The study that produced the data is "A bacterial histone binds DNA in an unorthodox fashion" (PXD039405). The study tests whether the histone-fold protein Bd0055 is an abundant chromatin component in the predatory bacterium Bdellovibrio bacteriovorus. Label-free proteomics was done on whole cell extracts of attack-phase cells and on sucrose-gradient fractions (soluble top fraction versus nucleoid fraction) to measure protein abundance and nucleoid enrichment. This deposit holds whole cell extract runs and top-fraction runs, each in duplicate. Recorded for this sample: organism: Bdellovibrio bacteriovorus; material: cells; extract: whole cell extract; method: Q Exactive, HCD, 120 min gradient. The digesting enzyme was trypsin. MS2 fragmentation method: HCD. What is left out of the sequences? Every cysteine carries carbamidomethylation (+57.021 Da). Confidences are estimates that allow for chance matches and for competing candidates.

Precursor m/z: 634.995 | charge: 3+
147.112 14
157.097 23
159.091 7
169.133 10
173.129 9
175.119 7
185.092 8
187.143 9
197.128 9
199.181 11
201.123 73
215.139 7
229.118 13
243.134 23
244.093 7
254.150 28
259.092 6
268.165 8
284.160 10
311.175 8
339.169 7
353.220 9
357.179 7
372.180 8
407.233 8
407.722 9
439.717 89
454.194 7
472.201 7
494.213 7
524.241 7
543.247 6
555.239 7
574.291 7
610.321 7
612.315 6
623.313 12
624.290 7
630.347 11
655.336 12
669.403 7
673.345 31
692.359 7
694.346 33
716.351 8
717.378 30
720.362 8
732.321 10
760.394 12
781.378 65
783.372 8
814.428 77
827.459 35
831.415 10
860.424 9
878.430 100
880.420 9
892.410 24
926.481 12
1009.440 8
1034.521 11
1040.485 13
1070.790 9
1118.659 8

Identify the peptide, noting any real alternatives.
LTSIEEPVGVPSATDM(+15.99)IK (99%)

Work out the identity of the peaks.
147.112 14 y1
157.097 23 internal VG
159.091 7 ?
169.133 10 ?
173.129 9 internal SI-28
175.119 7 ?
185.092 8 internal PS
187.143 9 a2
197.128 9 b2-18
199.181 11 ?
201.123 73 internal SI
215.139 7 b2
229.118 13 ?
243.134 23 internal IE
244.093 7 ?
254.150 28 internal PVG
259.092 6 internal EE
268.165 8 ?
284.160 10 b3-18
311.175 8 ?
339.169 7 y6-17(2+)
353.220 9 internal PVGV
357.179 7 internal PSAT
372.180 8 internal IEE
407.233 8 y3
407.722 9 y8-64(2+)
439.717 89 y8(2+)
454.194 7 ?
472.201 7 ?
494.213 7 ?
524.241 7 ?
543.247 6 ?
555.239 7 ?
574.291 7 ?
610.321 7 ?
612.315 6 ?
623.313 12 y5
624.290 7 ?
630.347 11 y6-64
655.336 12 b6-18
669.403 7 ?
673.345 31 b6
692.359 7 ?
694.346 33 y6
716.351 8 ?
717.378 30 y7-64
720.362 8 ?
732.321 10 ?
760.394 12 ?
781.378 65 y7
783.372 8 ?
814.428 77 y8-64
827.459 35 ?
831.415 10 ?
860.424 9 y8-18
878.430 100 y8
880.420 9 ?
892.410 24 ?
926.481 12 b9
1009.440 8 ?
1034.521 11 y10
1040.485 13 ?
1070.790 9 ?
1118.659 8 ?

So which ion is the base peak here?
At m/z 878.430 the ion is y8, which denotes the last 8 residues (PSATDMIK), charge 1+.

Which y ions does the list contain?
y1, y3, y5, y6, y7, y8 and y10.

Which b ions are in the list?
b2, b6 and b9.